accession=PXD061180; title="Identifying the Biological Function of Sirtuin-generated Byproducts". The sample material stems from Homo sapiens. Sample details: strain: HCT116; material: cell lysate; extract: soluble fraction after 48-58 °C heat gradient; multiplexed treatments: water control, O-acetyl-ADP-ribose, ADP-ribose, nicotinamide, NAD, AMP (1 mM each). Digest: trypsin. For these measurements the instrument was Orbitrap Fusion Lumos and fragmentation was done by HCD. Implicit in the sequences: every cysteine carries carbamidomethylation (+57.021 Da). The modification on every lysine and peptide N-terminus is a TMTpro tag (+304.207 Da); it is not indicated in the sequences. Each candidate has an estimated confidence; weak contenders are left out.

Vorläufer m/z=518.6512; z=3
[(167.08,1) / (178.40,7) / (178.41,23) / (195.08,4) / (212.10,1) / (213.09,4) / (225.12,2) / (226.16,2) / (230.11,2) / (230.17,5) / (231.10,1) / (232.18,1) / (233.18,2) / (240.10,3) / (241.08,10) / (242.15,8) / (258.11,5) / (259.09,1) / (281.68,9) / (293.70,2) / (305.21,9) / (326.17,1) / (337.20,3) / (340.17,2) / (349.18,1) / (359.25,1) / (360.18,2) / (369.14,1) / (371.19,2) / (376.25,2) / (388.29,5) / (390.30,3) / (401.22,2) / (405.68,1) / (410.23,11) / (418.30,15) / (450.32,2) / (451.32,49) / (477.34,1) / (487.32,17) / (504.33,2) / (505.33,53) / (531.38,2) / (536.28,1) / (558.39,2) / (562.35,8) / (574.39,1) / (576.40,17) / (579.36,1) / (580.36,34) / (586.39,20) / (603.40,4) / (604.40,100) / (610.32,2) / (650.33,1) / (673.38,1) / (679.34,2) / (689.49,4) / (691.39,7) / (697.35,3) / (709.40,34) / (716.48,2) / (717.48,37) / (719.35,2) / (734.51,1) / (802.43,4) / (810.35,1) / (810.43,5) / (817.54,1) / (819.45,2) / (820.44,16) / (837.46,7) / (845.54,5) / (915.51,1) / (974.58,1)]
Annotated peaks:
  451.32 y1+ +K
  226.16 y1++
  580.36 y2+ +E
  709.40 y3+ +E
  837.46 y4+ +Q
  418.30 b1+ +I
  505.33 b2+ +S
  604.40 b3+ +V
  717.48 b4+ +L
  845.54 b5+ +Q
  974.58 b6+ +E
  562.35 y2-H2O+
  281.68 y2-H2O++
  691.39 y3-H2O+
  819.45 y4-H2O+
  820.44 y4-NH3+
  410.23 y4-H2O++
  487.32 b2-H2O+
  586.39 b3-H2O+
  390.30 a1+
  477.34 a2+
  576.40 a3+
  689.49 a4+
  817.54 a5+
  230.11 internal QE-CO
  231.10 internal EE-CO
  240.10 internal QE-H2O
  241.08 internal EE-H2O
  242.15 internal LQ
  258.11 internal QE
  259.09 internal EE
  371.19 internal LQE
  305.21 intact tag
ID: ISVLQEEK [50%]; or LSVLQEEK [50%]
These differ only by I and L, which have the same mass.